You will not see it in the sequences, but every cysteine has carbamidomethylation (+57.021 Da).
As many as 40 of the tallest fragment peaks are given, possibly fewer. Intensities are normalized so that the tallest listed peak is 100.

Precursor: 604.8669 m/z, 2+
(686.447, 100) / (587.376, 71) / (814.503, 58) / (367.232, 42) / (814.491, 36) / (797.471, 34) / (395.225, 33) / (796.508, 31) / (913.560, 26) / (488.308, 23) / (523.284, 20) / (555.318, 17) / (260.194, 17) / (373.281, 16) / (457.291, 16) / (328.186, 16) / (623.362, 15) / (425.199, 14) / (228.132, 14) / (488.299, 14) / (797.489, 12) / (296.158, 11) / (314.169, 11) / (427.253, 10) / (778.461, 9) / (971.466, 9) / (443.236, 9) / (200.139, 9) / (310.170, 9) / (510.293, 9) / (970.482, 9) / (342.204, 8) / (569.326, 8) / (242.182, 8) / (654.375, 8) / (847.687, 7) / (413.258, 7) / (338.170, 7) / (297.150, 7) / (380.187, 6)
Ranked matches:
1. (pyro)-EIAVQVVDILK	75%
Peak assignments: 686.447 y6, 587.376 y5, 814.503 y7, 367.232 a4, 797.471 y7-NH3, 395.225 b4, 796.508 y7-H2O, 913.560 y8, 488.308 y4, 523.284 b5, 260.194 y2, 373.281 y3, 457.291 y8++, 328.186 int VDI, 296.158 b3, 314.169 int VVD, 427.253 int VVDI, 342.204 int DIL

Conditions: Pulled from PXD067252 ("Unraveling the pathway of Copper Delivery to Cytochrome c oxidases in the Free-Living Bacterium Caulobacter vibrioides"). The sample was prepared from Caulobacter vibrioides NA1000. The sample: strain: NA1000; material: whole cells. Enzymatic digestion was performed using trypsin. Data were collected on timsTOF Pro.